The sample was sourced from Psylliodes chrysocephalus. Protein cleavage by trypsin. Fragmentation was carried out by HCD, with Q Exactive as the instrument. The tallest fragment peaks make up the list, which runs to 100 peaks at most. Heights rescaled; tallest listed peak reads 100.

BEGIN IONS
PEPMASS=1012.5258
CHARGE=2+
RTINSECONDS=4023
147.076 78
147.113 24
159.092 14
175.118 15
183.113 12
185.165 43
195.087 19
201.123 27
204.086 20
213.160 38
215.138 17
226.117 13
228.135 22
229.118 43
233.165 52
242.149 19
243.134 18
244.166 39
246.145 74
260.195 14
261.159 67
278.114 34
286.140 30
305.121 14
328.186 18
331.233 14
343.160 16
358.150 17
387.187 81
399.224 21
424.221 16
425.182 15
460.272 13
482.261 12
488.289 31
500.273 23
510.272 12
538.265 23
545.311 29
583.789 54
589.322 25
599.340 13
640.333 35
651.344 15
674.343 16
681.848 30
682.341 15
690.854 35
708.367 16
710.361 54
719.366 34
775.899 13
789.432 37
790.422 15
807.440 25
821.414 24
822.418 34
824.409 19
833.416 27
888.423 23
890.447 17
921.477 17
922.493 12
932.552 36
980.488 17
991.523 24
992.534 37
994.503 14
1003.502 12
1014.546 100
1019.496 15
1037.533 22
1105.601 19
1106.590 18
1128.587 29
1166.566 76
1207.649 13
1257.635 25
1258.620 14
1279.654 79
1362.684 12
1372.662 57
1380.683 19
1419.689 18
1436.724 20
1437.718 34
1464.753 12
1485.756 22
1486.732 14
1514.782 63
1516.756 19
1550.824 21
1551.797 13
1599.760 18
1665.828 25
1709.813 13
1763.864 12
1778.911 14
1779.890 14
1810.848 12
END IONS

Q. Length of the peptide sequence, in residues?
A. 18 residues in total.

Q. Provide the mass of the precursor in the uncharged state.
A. 2023.037 Da, the result of (m/z minus 1.00728) times 2.

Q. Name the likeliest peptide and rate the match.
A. LQVEHTVTEEITGIDLVQ - 99%

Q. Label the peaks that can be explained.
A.
147.076,y1 +Q
246.145,y2 +V
242.149,b2 +LQ
708.367,b6
807.440,b7 +V
1037.533,b9 +TE
1166.566,b10 +E
583.789,b10++
1279.654,b11 +I
640.333,b11++
1380.683,b12 +T
690.854,b12++
1437.718,b13 +G
719.366,b13++
1550.824,b14 +I
775.899,b14++
1665.828,b15 +D
833.416,b15++
1778.911,b16 +L
228.135,y2-H2O
229.118,y2-NH3
789.432,b7-H2O
790.422,b7-NH3
1362.684,b12-H2O
681.848,b12-H2O++
682.341,b12-NH3++
1419.689,b13-H2O
710.361,b13-H2O++
824.409,b15-H2O++
286.140,internal-GID
328.186,internal-DLV
387.187,internal-TGID
399.224,internal-GIDL

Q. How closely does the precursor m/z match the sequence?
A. The calculated value is m/z 1012.5310, and the resulting error is -5.1 ppm.

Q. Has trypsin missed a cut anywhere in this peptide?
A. Count: 0.

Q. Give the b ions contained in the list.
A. b2, b6, b7, b9, b10, b11, b12, b13, b14, b15 and b16.